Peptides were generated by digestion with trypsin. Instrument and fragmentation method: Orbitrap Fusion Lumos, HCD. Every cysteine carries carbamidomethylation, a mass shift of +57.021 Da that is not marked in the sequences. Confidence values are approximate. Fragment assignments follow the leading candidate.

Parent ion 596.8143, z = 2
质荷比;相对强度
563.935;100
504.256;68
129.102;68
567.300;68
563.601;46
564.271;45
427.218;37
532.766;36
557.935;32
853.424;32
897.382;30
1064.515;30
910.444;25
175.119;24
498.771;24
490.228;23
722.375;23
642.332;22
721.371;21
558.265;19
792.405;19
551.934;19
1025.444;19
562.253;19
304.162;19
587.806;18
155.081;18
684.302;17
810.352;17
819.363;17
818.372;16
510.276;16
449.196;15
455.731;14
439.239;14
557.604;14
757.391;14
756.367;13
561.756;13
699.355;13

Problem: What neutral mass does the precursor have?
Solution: The m/z less the proton mass (1.00728), all multiplied by 2, is 1191.614 Da.

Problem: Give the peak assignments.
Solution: {"504.256": "y13++", "427.218": "y11++", "532.766": "y14++", "853.424": "y11", "1064.515": "y14", "910.444": "y12", "175.119": "y1", "642.332": "y8", "587.806": "precursor-H2O++", "455.731": "y12++", "756.367": "y10", "699.355": "y9"}

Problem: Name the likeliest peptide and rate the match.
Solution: KGPGPGGPGGAGGAR
Posterior probability: 0.99

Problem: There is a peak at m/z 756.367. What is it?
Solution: The ion y10 gives the peak at m/z 756.367; it corresponds to the last 10 residues (GGPGGAGGAR), charge 1+.

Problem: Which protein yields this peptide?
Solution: Neurogranin (Nrgn, P60761), residues 54 to 68.

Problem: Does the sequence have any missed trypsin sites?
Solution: The peptide has 1, after K1.

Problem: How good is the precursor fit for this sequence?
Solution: Since the calculated m/z is 596.8127, the error works out to +2.7 ppm.